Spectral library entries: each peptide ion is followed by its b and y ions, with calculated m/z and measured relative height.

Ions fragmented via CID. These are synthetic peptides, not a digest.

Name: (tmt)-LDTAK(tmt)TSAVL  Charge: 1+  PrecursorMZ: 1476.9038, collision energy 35
1. 458.2812   3 b2
2. 559.3289   2 b3
3. 630.3660   3 b4
4. 847.5450   5 y6
5. 918.5822   3 y7
6. 987.6239   28 b5
7. 1019.6298   26 y8
8. 1088.6716   14 b6
9. 1134.6567   8 y9
10. 1175.7036   15 b7
11. 1246.7407   57 b8
12. 1345.8091   100 b9

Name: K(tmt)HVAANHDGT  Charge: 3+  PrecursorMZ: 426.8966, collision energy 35
1. 248.1657   100 b2(2+)
2. 297.6999   80 b3(2+)
3. 333.2184   15 b4(2+)
4. 368.7370   70 b5(2+)
5. 392.6828   10 y8(2+)
6. 461.2123   2 y9(2+)
7. 494.2879   20 b7(2+)
8. 495.3241   32 b2
9. 543.2158   3 y5
10. 551.8014   7 b8(2+)
11. 580.3121   3 b9(2+)
12. 614.2529   13 y6
13. 685.2900   38 y7
14. 784.3584   15 y8

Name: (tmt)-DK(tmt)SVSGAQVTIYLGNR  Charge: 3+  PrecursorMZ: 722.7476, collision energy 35
1. 230.1373   23 y4(2+)
2. 345.1971   10 b1
3. 346.1833   10 y3
4. 395.2472   13 b3(2+)
5. 444.7814   20 b4(2+)
6. 459.2674   13 y4
7. 488.2974   13 b5(2+)
8. 516.8081   17 b6(2+)
9. 532.2984   7 y9(2+)
10. 552.3267   30 b7(2+)
11. 567.8170   10 y10(2+)
12. 596.3276   3 y11(2+)
13. 616.3560   100 b8(2+)
14. 622.3307   33 y5
15. 639.8437   13 y12(2+)
16. 665.8902   47 b9(2+)
17. 689.3779   57 y13(2+)
18. 702.4550   33 b2
19. 716.4140   47 b10(2+)
20. 735.4148   23 y6
21. 772.9561   13 b11(2+)
22. 789.4871   3 b3
23. 836.4625   53 y7
24. 854.4877   20 b12(2+)
25. 888.5555   10 b4
26. 911.5228   50 y15(2+)
27. 935.5309   23 y8
28. 975.5875   7 b5
29. 996.5620   27 b15(2+)
30. 1063.5895   10 y9
31. 1103.6461   7 b7
32. 1134.6266   3 y10
33. 1191.6481   7 y11
34. 1231.7047   3 b8
35. 1278.6801   10 y12

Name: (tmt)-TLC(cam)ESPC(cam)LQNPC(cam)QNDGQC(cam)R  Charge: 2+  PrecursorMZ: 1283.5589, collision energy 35
1. 444.3019   6 b2
2. 520.2296   86 y4
3. 604.3326   21 b3
4. 635.2566   7 y5
5. 733.3752   58 b4
6. 749.2995   10 y6
7. 820.4072   49 b5
8. 877.3581   4 y7
9. 981.8962   3 y16(2+)
10. 1037.3888   10 y8
11. 1077.4906   13 b7
12. 1134.4415   100 y9
13. 1190.5747   30 b8
14. 1248.4844   45 y10
15. 1318.6333   48 b9
16. 1376.5430   13 y11
17. 1432.6761   74 b10
18. 1489.6271   14 y12
19. 1649.6577   12 y13
20. 1689.7596   11 b12
21. 1746.7104   59 y14
22. 1817.8182   8 b13
23. 1833.7426   19 y15
24. 1931.8611   13 b14
25. 1962.7852   6 y16

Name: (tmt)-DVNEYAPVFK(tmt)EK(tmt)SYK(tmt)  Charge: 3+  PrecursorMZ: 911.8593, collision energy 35
1. 345.1971   40 b1
2. 376.2757   60 y1
3. 444.2656   20 b2
4. 492.3181   20 y4(2+)
5. 539.3391   20 y2
6. 558.3085   30 b3
7. 626.3711   40 y3
8. 687.3511   80 b4
9. 735.4684   30 y6(2+)
10. 809.0026   50 y7(2+)
11. 811.4531   40 b10(2+)
12. 850.4144   80 b5
13. 858.5368   20 y8(2+)
14. 875.9744   20 b11(2+)
15. 921.4515   50 b6
16. 942.5817   80 y10(2+)
17. 983.6290   30 y4
18. 1018.5043   20 b7
19. 1024.1134   100 y11(2+)
20. 1054.6034   50 b12(2+)
21. 1088.6346   30 y12(2+)
22. 1112.6716   20 y5
23. 1117.5728   30 b8
24. 1145.6561   80 y13(2+)
25. 1179.6511   30 b14(2+)
26. 1195.1903   90 y14(2+)
27. 1264.6411   10 b9
28. 1616.9979   10 y7

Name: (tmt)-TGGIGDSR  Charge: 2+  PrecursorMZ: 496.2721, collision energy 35
1. 175.1190   4 y1
2. 217.6033   1 y4(2+)
3. 262.1510   77 y2
4. 331.2179   2 b1
5. 445.2608   1 b3
6. 558.3448   3 b4
7. 615.3663   1 b5
8. 661.3264   7 y7
9. 730.3933   100 b6
10. 817.4253   2 b7

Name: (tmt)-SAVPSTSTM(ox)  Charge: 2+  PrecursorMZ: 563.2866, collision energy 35
1. 166.0532   5 y1
2. 267.1009   10 y2
3. 354.1329   8 y3
4. 388.2393   2 b2
5. 455.1806   6 y4
6. 487.3078   100 b3
7. 542.2126   18 y5
8. 584.3605   1 b4
9. 639.2654   93 y6
10. 671.3926   9 b5
11. 738.3339   1 y7
12. 772.4402   22 b6
13. 859.4723   19 b7
14. 960.5200   34 b8

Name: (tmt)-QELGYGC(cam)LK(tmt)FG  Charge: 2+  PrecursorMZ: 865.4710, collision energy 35
1. 358.2288   17 b1
2. 487.2714   43 b2
3. 580.3656   16 y3
4. 600.3555   25 b3
5. 657.3769   19 b4
6. 693.4497   10 y4
7. 754.4208   100 b9(2+)
8. 820.4402   32 b5
9. 827.9550   55 b10(2+)
10. 853.4803   6 y5
11. 877.4617   5 b6
12. 910.5018   32 y6
13. 1037.4923   11 b7
14. 1073.5651   16 y7
15. 1130.5865   52 y8
16. 1150.5764   11 b8
17. 1243.6707   31 y9
18. 1372.7133   22 y10

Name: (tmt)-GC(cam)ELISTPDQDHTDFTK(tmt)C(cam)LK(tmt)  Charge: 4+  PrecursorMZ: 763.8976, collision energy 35
1. 336.2210   1 y4(3+)
2. 376.2757   16 y1
3. 418.9263   2 y6(3+)
4. 447.2223   7 b2
5. 457.2686   3 y7(3+)
6. 489.3598   6 y2
7. 490.9512   2 y8(3+)
8. 503.8278   6 y4(2+)
9. 536.6375   21 y9(3+)
10. 554.3516   9 y5(2+)
11. 574.9798   6 y10(3+)
12. 576.2649   30 b3
13. 617.6660   15 y11(3+)
14. 627.8859   59 y6(2+)
15. 649.3904   13 y3
16. 656.0083   7 y12(3+)
17. 685.3994   31 y7(2+)
18. 688.3593   100 y13(3+)
19. 689.3490   71 b4
20. 722.0418   27 y14(3+)
21. 735.9232   47 y8(2+)
22. 751.0525   28 y15(3+)
23. 788.7472   5 y16(3+)
24. 791.8721   5 b12(2+)
25. 802.0667   11 b17(3+)
26. 802.4330   38 b5
27. 804.4526   42 y9(2+)
28. 826.4418   3 y17(3+)
29. 842.3959   9 b13(2+)
30. 855.4102   3 b18(3+)
31. 861.9661   21 y10(2+)
32. 869.4561   1 y18(3+)
33. 889.4651   15 b6
34. 893.1049   10 b19(3+)
35. 899.9094   14 b14(2+)
36. 922.7996   2 y19(3+)
37. 925.9954   7 y11(2+)
38. 973.4436   14 b15(2+)
39. 983.5089   12 y12(2+)
40. 990.5128   24 b7
41. 1006.6483   4 y4
42. 1023.9675   7 b16(2+)
43. 1032.0353   96 y13(2+)
44. 1082.5591   10 y14(2+)
45. 1087.5656   1 b8
46. 1107.6960   12 y5
47. 1126.0751   16 y15(2+)
48. 1202.5924   12 b9
49. 1239.1592   2 y17(2+)
50. 1254.7644   3 y6
51. 1330.6510   2 b10
52. 1369.7914   10 y7
53. 1445.6780   7 b11

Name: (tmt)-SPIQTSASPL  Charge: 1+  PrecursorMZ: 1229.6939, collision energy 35
1. 527.3391   6 b3
2. 655.3976   12 b4
3. 756.4453   11 b5
4. 843.4774   18 b6
5. 913.4989   4 y9
6. 914.5145   37 b7
7. 1001.5465   100 b8
8. 1098.5992   2 b9

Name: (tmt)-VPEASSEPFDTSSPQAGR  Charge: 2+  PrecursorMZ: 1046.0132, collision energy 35
1. 329.2386   21 b1
2. 528.2889   7 y5
3. 555.3340   10 b3
4. 581.7780   2 y11(2+)
5. 615.3209   6 y6
6. 626.3711   4 b4
7. 702.3529   4 y7
8. 713.4031   7 b5
9. 800.4351   4 b6
10. 803.4006   79 y8
11. 881.8976   18 y17(2+)
12. 918.4276   4 y9
13. 929.4777   29 b7
14. 1026.5305   2 b8
15. 1065.4960   1 y10
16. 1162.5487   52 y11
17. 1173.5989   1 b9
18. 1288.6259   47 b10
19. 1291.5913   6 y12
20. 1378.6233   8 y13
21. 1389.6736   2 b11
22. 1465.6554   12 y14
23. 1476.7056   3 b12
24. 1536.6925   17 y15
25. 1563.7375   5 b13
26. 1762.7878   100 y17
27. 1916.9075   2 b17